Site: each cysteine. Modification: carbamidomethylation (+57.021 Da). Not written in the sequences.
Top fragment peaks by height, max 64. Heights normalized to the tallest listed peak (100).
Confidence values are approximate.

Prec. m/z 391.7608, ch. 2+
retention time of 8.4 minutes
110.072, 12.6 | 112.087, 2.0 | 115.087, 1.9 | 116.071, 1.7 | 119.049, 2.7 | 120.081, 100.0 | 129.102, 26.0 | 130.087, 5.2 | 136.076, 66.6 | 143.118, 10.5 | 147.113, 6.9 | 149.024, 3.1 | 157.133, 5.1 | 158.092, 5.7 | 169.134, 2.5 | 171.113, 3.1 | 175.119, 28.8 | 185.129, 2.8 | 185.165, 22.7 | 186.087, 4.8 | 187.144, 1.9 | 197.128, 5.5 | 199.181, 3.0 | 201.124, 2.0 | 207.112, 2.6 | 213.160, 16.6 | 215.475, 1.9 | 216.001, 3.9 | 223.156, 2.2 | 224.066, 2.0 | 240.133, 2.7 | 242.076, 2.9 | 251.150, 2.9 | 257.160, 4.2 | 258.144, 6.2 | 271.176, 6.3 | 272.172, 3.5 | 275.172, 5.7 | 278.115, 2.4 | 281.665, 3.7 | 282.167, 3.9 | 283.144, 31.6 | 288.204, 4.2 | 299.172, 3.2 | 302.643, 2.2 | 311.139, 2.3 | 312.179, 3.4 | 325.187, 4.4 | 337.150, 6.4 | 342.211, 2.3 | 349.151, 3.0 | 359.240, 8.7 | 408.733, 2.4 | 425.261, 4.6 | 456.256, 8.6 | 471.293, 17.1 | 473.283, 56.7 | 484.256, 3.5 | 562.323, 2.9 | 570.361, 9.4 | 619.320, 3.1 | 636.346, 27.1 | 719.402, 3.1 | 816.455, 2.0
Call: VLVPVQK (0.90)
Elemental formula: C37H67N9O9
Theoretical neutral mass: 781.5062 Da
Mass error: +1.1 ppm
Share of listed intensity explained: 20%
Bond coverage: 4 of 6
Protein: K Homology domain-containing protein (LOC100838942, I1IGS9)
Location: 130-136
Organism: Brachypodium distachyon
Measured neutral mass: 781.507 Da
Order taken from the database: V1-L2, P4-V5
Labelled peaks: 129.102 = y1-H2O, 185.165 = a2, 471.293 = y4, 213.160 = b2, 570.361 = y5, 147.113 = y1, 258.144 = y2-NH3, 275.172 = y2, 130.087 = y1-NH3, 257.160 = y2-H2O

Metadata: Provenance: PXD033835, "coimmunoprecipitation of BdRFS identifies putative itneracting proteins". organism=Brachypodium distachyon. Sample conditions: material: leaf; health: healthy; extract: co-immunoprecipitation eluate, in-gel trypsin digest. Proteolytic enzyme: trypsin. Acquisition: HCD on Q Exactive HF.